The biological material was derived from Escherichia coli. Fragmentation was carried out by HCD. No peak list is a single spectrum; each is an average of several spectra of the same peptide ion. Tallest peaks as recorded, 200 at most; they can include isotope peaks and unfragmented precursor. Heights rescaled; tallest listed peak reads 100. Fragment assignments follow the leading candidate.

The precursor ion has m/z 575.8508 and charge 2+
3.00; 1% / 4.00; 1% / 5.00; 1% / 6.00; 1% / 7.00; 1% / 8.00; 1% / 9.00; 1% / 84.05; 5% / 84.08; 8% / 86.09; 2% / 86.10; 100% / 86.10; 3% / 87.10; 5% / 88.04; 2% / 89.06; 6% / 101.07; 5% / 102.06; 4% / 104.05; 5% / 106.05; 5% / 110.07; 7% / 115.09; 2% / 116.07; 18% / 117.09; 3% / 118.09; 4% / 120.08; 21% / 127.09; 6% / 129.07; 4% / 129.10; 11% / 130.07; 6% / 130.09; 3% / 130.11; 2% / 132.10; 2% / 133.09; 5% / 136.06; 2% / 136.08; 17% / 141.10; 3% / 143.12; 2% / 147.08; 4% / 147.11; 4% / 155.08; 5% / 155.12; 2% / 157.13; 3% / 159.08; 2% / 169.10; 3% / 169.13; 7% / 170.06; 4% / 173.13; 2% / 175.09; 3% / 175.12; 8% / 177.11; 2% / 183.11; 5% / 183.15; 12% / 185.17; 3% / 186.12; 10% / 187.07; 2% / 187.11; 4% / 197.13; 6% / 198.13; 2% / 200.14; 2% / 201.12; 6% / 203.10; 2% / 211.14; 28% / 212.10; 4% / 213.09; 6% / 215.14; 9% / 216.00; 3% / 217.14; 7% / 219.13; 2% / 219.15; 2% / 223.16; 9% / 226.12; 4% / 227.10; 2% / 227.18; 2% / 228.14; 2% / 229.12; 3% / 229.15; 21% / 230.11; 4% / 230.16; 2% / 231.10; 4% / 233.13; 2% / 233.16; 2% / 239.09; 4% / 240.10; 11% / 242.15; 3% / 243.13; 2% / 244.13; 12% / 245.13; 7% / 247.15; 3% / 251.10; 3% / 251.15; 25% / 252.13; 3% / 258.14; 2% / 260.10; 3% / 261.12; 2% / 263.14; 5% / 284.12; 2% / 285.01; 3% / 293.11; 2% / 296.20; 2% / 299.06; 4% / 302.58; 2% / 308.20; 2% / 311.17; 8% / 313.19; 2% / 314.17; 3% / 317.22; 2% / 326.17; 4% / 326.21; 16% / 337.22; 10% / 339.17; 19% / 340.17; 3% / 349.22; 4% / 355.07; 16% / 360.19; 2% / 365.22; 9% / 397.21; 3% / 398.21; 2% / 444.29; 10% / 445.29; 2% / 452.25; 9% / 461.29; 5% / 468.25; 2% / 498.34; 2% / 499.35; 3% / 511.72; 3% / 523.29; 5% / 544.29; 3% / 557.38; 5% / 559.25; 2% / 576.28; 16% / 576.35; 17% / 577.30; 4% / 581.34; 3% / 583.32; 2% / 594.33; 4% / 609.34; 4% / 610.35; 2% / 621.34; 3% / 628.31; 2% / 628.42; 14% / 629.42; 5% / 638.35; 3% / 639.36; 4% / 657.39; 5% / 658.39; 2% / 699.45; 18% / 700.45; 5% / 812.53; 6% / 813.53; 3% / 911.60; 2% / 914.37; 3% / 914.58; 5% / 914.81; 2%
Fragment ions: 175.12 y1 | 444.29 y4 | 557.38 y5 | 628.42 y6 | 699.45 y7 | 812.53 y8 | 911.60 y9 | 240.10 b2 | 339.17 b3 | 452.25 b4 | 523.29 b5 | 84.05 a1 | 212.10 a2 | 311.17 a3 | 242.15 internal AIG | 313.19 internal AAIG | 86.10 imm. L/I | 101.07 imm. Q | 87.10 imm. L/I iso1 | 340.17 b3 iso1 | 445.29 y4 iso1 | 629.42 y6 iso1 | 700.45 y7 iso1 | 813.53 y8 iso1
Peptide candidates:
1. E[Glu->pyro-Glu]QVLAAIGLVR [firm]
PTMs: cyclisation to pyroglutamate on E1
Bond coverage: 7 of 10